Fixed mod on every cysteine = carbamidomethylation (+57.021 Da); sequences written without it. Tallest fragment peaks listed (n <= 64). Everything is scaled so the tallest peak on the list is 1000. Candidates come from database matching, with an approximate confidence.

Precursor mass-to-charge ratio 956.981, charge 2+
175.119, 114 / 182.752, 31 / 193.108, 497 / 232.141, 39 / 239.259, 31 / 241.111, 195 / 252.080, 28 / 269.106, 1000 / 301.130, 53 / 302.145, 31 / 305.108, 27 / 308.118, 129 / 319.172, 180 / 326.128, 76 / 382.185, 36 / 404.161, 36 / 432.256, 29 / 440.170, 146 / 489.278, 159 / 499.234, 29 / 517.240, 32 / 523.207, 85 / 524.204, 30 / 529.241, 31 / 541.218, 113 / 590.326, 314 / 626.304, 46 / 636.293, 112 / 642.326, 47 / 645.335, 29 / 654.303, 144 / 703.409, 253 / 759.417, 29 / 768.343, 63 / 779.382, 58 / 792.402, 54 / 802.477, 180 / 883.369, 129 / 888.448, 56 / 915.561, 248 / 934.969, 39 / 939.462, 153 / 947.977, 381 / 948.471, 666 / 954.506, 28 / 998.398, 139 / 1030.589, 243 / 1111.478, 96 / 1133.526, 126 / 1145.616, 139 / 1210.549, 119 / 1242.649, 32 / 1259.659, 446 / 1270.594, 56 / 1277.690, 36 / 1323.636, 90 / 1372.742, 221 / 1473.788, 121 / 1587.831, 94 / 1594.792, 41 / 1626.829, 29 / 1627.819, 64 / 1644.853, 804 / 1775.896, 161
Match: HMGNTINDDIVITGISGR - high, 99%
Molecular formula: C79H133N25O28S
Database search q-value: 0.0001
Residues the ladder does not order: none
Marked peaks:
175.119,y1
232.141,y2
319.172,y3
432.256,y4
489.278,y5
590.326,y6
703.409,y7
802.477,y8
915.561,y9
1030.589,y10
1145.616,y11
1259.659,y12
1372.742,y13
1473.788,y14
1587.831,y15
1644.853,y16
1775.896,y17
888.448,y17++
269.106,b2
326.128,b3
440.170,b4
541.218,b5
654.303,b6
768.343,b7
883.369,b8
998.398,b9
1111.478,b10
1210.549,b11
1323.636,b12
1594.792,b15
302.145,y3-NH3
1626.829,y16-H2O
1627.819,y16-NH3
308.118,b3-H2O
523.207,b5-H2O
636.293,b6-H2O
241.111,a2
626.304,a6
947.977,parent-H2O++
948.471,parent-NH3++
404.161,internal-MGNT

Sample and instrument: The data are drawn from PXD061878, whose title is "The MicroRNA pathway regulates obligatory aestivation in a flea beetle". The biological source of the sample is Psylliodes chrysocephalus. Experimental condition: material: whole body, adult females (pool of 4). Digestion: trypsin. Note that the data were acquired on Q Exactive with HCD fragmentation.